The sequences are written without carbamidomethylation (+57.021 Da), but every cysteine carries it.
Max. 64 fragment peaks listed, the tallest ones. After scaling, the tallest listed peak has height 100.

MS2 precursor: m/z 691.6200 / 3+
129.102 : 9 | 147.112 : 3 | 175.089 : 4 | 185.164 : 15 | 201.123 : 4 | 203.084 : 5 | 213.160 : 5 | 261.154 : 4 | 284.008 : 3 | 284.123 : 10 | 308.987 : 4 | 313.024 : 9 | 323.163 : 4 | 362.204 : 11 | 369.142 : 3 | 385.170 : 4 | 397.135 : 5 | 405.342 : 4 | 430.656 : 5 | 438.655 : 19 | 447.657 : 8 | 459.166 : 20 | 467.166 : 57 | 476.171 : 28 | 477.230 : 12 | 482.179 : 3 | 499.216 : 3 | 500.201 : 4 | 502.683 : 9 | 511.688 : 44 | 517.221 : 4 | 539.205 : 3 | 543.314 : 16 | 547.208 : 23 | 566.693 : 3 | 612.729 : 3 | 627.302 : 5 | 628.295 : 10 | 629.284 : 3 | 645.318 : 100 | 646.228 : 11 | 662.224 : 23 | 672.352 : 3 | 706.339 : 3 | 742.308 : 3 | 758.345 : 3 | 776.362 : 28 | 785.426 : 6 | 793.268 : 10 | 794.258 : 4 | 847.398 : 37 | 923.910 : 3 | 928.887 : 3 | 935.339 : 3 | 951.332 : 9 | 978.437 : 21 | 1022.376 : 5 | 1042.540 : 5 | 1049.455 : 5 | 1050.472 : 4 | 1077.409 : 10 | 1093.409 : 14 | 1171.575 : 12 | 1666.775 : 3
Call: M(+15.99)MQEQMTGAAMAMPADTNK, uncertain; MM(+15.99)QEQMTGAAMAMPADTNK, outside chance; MMQEQM(+15.99)TGAAMAMPADTNK, outside chance
Source protein: ER membrane protein complex subunit 3 (EMC3, Q9P0I2)
Residues: 198-216
Protein's organism: Homo sapiens
Assignments (top candidate):
| m/z | ion |
|---|---|
| 129.10 | y1-H2O |
| 147.11 | y1 |
| 261.15 | y2 |
| 284.12 | internal PAD |
| 323.16 | y6(2+) |
| 362.20 | y3 |
| 385.17 | internal PADT |
| 477.23 | y4 |
| 499.22 | internal PADTN |
| 627.30 | y6-H2O |
| 628.30 | y6-NH3 |
| 645.32 | y6 |
| 646.23 | b5-H2O |
| 758.35 | y7-H2O |
| 776.36 | y7 |
| 847.40 | y8 |
| 935.34 | b8-H2O |
| 978.44 | y9 |
| 1077.41 | b10-H2O |

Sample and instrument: Sample origin: Homo sapiens. Protease for the digest: trypsin. Fragmentation was done with HCD.